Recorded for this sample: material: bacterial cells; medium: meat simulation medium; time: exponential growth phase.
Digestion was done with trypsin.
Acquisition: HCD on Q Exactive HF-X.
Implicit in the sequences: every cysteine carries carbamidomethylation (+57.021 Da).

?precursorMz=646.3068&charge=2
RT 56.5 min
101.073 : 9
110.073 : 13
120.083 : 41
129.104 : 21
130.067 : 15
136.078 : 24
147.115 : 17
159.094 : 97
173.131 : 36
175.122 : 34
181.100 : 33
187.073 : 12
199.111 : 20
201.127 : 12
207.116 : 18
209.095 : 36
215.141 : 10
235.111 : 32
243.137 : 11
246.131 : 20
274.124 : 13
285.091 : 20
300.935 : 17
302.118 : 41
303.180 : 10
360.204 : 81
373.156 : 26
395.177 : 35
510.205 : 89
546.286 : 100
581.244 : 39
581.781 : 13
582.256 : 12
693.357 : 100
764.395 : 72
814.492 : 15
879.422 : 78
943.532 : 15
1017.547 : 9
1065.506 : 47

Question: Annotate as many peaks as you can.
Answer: [(175.122, "y1 +R"), (303.180, "y2 +Q"), (360.204, "y3 +G"), (546.286, "y4 +W"), (693.357, "y5 +F"), (764.395, "y6 +A"), (879.422, "y7 +D"), (1065.506, "y8 +W"), (581.781, "y9(2+) +P"), (209.095, "b2-H2O"), (395.177, "b3-H2O"), (510.205, "b4-H2O"), (581.244, "b5-H2O"), (199.111, "a2"), (187.073, "internal DA"), (274.124, "internal WD-CO"), (302.118, "internal WD"), (373.156, "internal WDA"), (101.073, "imm(Q)"), (120.083, "imm(F)"), (159.094, "imm(W)")]

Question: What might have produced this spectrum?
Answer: EPWDAFWGQR (0.99)

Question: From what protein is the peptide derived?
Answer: VOC family protein (RAK27_09415, A0AAW9K6J8, Carnobacterium maltaromaticum), residues 98 to 107; the same sequence is also encoded elsewhere (other genes: 1).

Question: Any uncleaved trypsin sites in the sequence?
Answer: It has none.

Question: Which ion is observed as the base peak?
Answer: For m/z 546.286, the assignment is y4: the last 4 residues (WGQR), charge 1+.